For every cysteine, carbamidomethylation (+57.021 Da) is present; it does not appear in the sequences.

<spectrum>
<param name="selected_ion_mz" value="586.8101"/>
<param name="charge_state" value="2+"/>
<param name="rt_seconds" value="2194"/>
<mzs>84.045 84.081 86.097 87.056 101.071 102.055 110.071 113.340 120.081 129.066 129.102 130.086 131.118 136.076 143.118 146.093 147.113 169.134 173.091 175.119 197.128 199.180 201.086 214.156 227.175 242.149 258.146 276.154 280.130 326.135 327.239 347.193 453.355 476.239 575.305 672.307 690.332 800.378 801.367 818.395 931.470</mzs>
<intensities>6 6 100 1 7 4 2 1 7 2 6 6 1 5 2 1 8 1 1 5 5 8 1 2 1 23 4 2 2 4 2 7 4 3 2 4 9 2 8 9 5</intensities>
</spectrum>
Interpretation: AGLLQS[Formyl]VEAEK
Est. probability: 90%
PTMs: formylation on S6
Backbone bonds with an ion: 9 of 10
Source protein: Calcium-binding and coiled-coil domain-containing protein 1 (CALCOCO1, Q9P1Z2)
Precursor neutral mass: 1171.606 Da
Labelled peaks: 84.05 imm(E-H2O); 84.08 imm(K-NH3); 86.10 imm(L/I); 101.07 a(2); 102.06 imm(E); 129.07 b(2); 129.10 y(1)-H2O; 130.09 y(1)-NH3; 147.11 y(1); 173.09 internal EA-CO; 199.18 internal LL-CO; 201.09 internal EA; 214.16 a(3); 227.18 internal LL; 242.15 b(3); 258.15 y(2)-H2O; 276.15 y(2); 347.19 y(3); 476.24 y(4); 575.31 y(5); 690.33 y(6); 800.38 y(7)-H2O; 801.37 y(7)-NH3; 818.40 y(7); 931.47 y(8)

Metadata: The origin of the sample is Homo sapiens. Recorded for this sample: strain: Flp-In T-REx HEK293; material: cell lysate; genotype: stable expression of EGFP-CALCOCO1; treatment: bait: EGFP-CALCOCO1; extract: GFP immunoprecipitate. Digest: trypsin. Spectra from Q Exactive, fragmentation method HCD.